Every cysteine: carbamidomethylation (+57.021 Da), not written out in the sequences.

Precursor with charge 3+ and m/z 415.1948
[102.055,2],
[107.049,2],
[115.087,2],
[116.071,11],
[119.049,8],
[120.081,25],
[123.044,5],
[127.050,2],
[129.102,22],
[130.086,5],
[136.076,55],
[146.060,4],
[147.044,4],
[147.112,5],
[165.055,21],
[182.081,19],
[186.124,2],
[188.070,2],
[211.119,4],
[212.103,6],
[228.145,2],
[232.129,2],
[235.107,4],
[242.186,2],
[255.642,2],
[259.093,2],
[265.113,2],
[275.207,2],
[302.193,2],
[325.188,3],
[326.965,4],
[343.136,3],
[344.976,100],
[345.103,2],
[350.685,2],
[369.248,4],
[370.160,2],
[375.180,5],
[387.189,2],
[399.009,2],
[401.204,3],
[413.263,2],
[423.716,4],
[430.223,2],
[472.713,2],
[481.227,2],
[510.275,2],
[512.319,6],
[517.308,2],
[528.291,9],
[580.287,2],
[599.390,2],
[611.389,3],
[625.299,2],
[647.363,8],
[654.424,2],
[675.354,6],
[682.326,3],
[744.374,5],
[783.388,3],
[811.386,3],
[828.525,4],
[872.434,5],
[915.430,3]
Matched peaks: 182.08 = y1 +Y; 228.15 = b2 +AR; 413.26 = b4 +GK; 528.29 = b5 +D; 675.35 = b6 +F; 423.72 = b8++ +NG; 481.23 = b9++ +D; 265.11 = y2-H2O; 211.12 = b2-NH3; 510.28 = b5-H2O; 255.64 = b5-H2O++; 472.71 = b9-NH3++; 647.36 = a6; 120.08 = imm F; 136.08 = imm Y
Matches: {"ARGKDFNGDTY": "99%"}
Chemical formula: C53H78N16O19; Theoretical neutral mass: 1242.5629 Da; Precursor mass error: -0.3 ppm; Matched intensity: 33%; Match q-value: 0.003; Protein match: Putative 2C-like protein phosphatase (PA4673.14, C6JW52); Neutral mass: 1242.563 Da; Termini: one end was not made by the enzyme; Residues the ladder does not order: A1-R2, G3-K4, N7-G8

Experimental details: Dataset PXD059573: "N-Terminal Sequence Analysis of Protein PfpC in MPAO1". Derived from Pseudomonas aeruginosa PAO1. Sample conditions: strain: MPAO1; extract: in-gel protease digest. enzyme=chymotrypsin. The mass spectrometer used for acquisition was Q Exactive HF.